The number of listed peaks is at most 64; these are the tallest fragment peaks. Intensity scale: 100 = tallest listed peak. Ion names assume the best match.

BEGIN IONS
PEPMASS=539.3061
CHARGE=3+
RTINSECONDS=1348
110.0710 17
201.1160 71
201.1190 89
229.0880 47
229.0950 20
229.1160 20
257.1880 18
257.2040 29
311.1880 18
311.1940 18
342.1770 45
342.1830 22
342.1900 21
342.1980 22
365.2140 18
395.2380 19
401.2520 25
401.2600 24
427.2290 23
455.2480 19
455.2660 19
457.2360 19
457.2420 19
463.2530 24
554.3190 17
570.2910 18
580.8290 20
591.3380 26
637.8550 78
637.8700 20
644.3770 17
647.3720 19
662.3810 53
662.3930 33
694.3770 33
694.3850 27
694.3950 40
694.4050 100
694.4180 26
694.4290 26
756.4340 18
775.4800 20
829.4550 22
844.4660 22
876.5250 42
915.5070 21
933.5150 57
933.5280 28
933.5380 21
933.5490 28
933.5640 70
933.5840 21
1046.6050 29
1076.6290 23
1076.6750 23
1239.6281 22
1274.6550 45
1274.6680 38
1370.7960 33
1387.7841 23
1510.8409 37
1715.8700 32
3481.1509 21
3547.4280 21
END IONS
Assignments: [(463.2530, "y5"), (591.3380, "y6 +K"), (662.3810, "y7 +A"), (775.4800, "y8 +I"), (876.5250, "y9 +T"), (933.5380, "y10 +G"), (1046.6050, "y11 +L"), (580.8290, "y12++ +N"), (1274.6680, "y13 +N"), (637.8550, "y13++"), (1387.7841, "y14 +I"), (694.3950, "y14++"), (229.1160, "b2 +DL"), (342.1980, "b3 +I"), (570.2910, "b5 +NN"), (644.3770, "y7-H2O"), (915.5070, "y10-H2O"), (1370.7960, "y14-NH3"), (201.1190, "a2"), (342.1770, "internal INN"), (455.2660, "internal LINN")]
Match: DLINNLGTIAKSGTKA
Conf.: 0.99
Chemical formula: C69H122N20O24
Explained intensity: 36%
Cleavages seen: 10 of 15
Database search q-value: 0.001
Measured neutral mass: 1614.896 Da

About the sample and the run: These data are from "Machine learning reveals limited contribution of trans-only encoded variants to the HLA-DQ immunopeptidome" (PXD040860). organism=Homo sapiens. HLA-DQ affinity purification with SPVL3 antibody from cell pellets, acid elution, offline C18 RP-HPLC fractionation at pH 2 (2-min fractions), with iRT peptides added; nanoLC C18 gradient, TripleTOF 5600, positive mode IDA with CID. Sample details: run type: fraction series; strain: IHW09013; material: HLA-homozygous B lymphoblastoid cells; medium: RPMI with 15% fetal bovine serum and sodium pyruvate; extract: HLA-DQ-bound peptides (SPVL3 antibody affinity eluate); fraction: RP-HPLC fraction 22. Keep in mind that nobody digested this sample with a protease before measuring it. Measurements were performed with TripleTOF 5600 as the instrument.